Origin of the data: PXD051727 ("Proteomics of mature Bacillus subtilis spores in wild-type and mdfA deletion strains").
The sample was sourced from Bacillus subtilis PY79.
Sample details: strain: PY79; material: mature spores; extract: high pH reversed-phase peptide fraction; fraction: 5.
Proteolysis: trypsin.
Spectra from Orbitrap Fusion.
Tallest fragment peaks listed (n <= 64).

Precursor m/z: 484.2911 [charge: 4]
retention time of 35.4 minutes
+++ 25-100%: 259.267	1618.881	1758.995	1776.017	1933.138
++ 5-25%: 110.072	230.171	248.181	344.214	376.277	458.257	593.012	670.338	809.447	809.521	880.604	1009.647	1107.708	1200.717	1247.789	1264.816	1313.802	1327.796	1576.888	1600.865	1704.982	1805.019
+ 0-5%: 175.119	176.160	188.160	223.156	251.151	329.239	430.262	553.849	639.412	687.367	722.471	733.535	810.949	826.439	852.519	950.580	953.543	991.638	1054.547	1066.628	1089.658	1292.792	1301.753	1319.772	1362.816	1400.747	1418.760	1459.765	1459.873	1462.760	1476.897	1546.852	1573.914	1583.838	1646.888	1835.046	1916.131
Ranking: {"[TMT6plex]-NNPDRVEFK[TMT6plex]K[TMT6plex]": "firm, 99%"}
Formula: C78[13C]12H147N20[15N]3O23; Monoisotopic mass: 1933.1354 Da; Explained intensity: 20%; Cleavages seen: 8 of 9; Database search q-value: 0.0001; From protein: Large ribosomal subunit protein bL33A (rpmGA, P56849); Precursor neutral mass: 1933.135 Da; Order not shown by the fragments: P3-D4
Annotation:
m/z 376.277: y1
m/z 733.535: y2
m/z 880.604: y3
m/z 1009.647: y4
m/z 1264.816: y6
m/z 1476.897: y8
m/z 344.214: b1
m/z 458.257: b2
m/z 670.338: b4
m/z 826.439: b5
m/z 1054.547: b7
m/z 991.638: y4-H2O
m/z 1247.789: y6-NH3
m/z 1362.816: y7-NH3
m/z 1459.873: y8-NH3
m/z 1573.914: y9-NH3
m/z 430.262: a2
m/z 230.171: cleaved tag